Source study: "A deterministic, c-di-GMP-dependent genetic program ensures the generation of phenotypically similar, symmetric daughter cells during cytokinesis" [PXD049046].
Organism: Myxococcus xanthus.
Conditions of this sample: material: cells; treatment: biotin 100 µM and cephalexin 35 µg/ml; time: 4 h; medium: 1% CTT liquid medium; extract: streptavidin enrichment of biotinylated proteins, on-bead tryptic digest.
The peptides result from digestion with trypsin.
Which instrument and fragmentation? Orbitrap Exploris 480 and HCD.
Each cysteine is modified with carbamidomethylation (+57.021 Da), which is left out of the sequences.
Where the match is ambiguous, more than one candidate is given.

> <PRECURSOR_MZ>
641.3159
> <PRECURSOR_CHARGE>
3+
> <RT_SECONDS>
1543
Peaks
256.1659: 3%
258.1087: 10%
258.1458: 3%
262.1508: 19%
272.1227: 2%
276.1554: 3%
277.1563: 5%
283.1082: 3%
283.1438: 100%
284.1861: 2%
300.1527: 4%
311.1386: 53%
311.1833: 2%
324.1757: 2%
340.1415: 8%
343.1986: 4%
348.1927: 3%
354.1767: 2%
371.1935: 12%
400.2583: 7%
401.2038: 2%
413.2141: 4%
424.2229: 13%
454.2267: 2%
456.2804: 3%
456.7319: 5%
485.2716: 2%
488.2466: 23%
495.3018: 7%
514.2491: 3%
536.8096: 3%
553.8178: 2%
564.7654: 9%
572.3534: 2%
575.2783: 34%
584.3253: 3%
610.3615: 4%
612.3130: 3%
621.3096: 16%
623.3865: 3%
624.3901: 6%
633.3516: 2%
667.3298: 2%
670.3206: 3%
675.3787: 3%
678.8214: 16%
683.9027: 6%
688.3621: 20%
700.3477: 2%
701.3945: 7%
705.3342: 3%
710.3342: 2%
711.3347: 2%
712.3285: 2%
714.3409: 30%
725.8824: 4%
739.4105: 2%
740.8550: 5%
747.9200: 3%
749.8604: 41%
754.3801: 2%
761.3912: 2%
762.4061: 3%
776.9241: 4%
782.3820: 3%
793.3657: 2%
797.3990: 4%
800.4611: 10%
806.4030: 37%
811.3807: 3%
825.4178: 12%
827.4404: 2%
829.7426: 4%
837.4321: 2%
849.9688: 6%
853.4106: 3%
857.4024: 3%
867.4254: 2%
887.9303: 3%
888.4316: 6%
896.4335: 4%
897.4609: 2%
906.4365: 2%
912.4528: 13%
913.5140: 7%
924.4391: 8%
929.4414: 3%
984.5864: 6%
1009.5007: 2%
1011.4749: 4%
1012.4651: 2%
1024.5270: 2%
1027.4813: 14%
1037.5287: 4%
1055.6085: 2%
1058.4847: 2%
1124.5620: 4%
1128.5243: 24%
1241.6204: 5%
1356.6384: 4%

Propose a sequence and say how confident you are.
* FYLAADITDSHLSPESR [confident]

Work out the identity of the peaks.
a2 283.1438, b2 311.1386, y14²⁺ 749.8604, y15²⁺ 806.4030, y5 575.2783, y13²⁺ 714.3409, y10 1128.5243, y4 488.2466, y6 688.3621, y2 262.1508, y11²⁺ 621.3096, y12²⁺ 678.8214, y9 1027.4813, y8 912.4528, b3 424.2229, y7 825.4178, int(LAAD) 371.1935, int(AAD) 258.1087, y10²⁺ 564.7654, y16²⁺ M+1 888.4316, y8²⁺ 456.7319, y14-H2O²⁺ 740.8550, int(YL) 277.1563, y11 1241.6204, y7²⁺ 413.2141, int(ADI) 300.1527, y12 1356.6384, y15-H2O²⁺ 797.3990, y16²⁺ 887.9303, int(YLA) 348.1927, y13-H2O²⁺ 705.3342, int(LAA) 256.1659, y9²⁺ 514.2491, int(ADIT) 401.2038

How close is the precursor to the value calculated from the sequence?
The deviation from the calculated m/z of 641.3145 is +2.1 ppm.